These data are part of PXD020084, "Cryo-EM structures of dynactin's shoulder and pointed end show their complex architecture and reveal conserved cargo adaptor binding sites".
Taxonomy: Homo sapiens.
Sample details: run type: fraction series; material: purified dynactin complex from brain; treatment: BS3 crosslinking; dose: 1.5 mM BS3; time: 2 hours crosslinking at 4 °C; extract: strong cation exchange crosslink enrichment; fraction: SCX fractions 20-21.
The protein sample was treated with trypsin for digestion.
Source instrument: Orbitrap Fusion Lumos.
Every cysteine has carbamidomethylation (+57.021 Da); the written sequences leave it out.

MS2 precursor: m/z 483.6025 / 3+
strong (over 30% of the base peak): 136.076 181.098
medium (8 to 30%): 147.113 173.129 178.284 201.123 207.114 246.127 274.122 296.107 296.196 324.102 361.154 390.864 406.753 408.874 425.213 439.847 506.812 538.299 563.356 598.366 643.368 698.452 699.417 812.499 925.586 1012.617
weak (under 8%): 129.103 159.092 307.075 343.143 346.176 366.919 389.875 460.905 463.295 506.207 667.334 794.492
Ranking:
* YCLSILTSHVKK (prob. 99%)
Modifications: only the fixed ones | Calculated mass: 1447.7857 Da | Backbone bonds with an ion: 8 of 11 | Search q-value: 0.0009 | Protein match: Elongator complex protein 1 (ELP1, O95163) | Residues: 835-846 | Protein's organism: Homo sapiens | Order taken from the database: S8-K11
Ions assigned: 136.076 Y immonium, 699.417 y6, 812.499 y7, 246.127 internal CL-CO, 324.102 b2, 173.129 internal LS-CO, 1012.617 y9, 506.812 y9++, 201.123 internal LS, 361.154 internal CLS, 274.122 internal CL, 598.366 y5, 406.753 y7++, 147.113 y1, 425.213 internal TSHV, 563.356 y10++, 296.107 a2, 643.368 y11++, 925.586 y8, 506.207 b4-H2O, 463.295 y8++, 343.143 internal CLS-H2O, 129.103 y1-H2O, 794.492 y7-H2O